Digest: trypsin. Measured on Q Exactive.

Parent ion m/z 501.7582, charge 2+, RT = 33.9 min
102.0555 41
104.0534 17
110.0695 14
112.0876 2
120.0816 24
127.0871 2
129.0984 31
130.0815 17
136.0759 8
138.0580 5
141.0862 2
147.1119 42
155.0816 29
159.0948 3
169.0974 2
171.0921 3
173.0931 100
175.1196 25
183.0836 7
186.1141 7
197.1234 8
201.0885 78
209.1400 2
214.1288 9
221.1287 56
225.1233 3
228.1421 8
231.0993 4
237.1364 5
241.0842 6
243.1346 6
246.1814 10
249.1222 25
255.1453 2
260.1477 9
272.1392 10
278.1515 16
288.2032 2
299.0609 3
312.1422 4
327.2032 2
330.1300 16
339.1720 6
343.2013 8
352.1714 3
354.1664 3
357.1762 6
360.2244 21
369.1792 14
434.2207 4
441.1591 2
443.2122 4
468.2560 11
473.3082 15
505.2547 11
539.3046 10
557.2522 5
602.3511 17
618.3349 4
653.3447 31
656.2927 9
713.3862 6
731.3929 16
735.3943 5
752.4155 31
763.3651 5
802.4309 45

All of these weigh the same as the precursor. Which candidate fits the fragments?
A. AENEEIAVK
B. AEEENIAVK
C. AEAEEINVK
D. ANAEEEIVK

Choice C, AEAEEINVK.

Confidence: almost certain
Fragment annotation: 102.0555 immonium E, 147.1119 y1, 173.0931 a2, 201.0885 b2, 246.1814 y2, 327.2032 int. INV, 330.1300 int. EAE, 343.2013 y3-NH3, 357.1762 int. EIN, 360.2244 y3, 443.2122 int. AEEI, 473.3082 y4, 602.3511 y5, 713.3862 y6-H2O, 731.3929 y6, 802.4309 y7